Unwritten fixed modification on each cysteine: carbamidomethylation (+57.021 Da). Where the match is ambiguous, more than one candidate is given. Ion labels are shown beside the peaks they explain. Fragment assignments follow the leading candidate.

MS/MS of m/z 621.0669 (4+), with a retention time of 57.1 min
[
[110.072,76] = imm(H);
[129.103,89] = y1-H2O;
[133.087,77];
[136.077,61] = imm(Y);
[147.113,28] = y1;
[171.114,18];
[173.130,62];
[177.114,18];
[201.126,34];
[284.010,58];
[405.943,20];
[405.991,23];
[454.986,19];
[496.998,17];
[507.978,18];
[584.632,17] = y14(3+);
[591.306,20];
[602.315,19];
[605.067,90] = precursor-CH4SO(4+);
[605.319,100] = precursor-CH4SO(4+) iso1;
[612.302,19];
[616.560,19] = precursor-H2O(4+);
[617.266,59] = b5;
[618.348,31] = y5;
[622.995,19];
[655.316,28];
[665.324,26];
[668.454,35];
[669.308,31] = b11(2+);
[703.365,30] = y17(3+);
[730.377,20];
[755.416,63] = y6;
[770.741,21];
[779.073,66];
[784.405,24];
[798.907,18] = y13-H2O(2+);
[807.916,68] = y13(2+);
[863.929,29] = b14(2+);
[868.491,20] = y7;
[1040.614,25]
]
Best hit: M(ox)PEKDLHEGFHYIIHELTQK, fairly high, 90%
Mods: oxidation on M1; Calculated monoisotopic mass: 2480.2158 Da; Error: +9.1 ppm; Intensity explained: 55%; Bond coverage: 9 of 19; Order not shown by the fragments: M1-E3, K4-D5, E8-H11, Y12-I13, E16-Q19

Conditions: Biological source: Homo sapiens. Digestion of the proteins employed trypsin. Fragmentation was carried out by HCD.